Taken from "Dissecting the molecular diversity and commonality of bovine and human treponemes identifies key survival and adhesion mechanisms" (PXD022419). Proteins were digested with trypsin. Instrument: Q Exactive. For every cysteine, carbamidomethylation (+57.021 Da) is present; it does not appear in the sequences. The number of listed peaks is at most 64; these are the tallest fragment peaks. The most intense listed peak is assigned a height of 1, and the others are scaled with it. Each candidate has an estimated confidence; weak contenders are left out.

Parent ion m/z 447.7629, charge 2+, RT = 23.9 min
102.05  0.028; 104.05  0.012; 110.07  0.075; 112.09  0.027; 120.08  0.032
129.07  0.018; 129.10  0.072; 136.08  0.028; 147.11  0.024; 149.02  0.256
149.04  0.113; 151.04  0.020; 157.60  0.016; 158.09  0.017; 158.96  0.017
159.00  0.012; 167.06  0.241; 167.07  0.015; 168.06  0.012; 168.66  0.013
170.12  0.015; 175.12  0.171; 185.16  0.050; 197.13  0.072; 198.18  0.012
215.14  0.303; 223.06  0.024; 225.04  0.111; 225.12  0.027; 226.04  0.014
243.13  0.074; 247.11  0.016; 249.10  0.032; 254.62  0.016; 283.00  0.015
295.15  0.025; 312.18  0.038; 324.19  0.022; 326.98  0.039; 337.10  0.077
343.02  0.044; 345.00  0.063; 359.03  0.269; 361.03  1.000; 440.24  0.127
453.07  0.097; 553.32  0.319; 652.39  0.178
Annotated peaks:
a1+	102.05
imm H	110.07
imm R-NH3	112.09
y1-NH3+	158.09
y1+	175.12
a2+	215.14
b2-H2O+	225.12
b2+	243.13
y2-NH3+	295.15
y2+	312.18
b3-H2O+	324.19
y3+	440.24
y4+	553.32
y5+	652.39
Assignment: ELVLQHR - very strong
Mods: none | Elemental formula: C39H67N13O11 | Mass error: +3.3 ppm | Bonds covered: 5 of 6 | Order taken from the database: E1-L2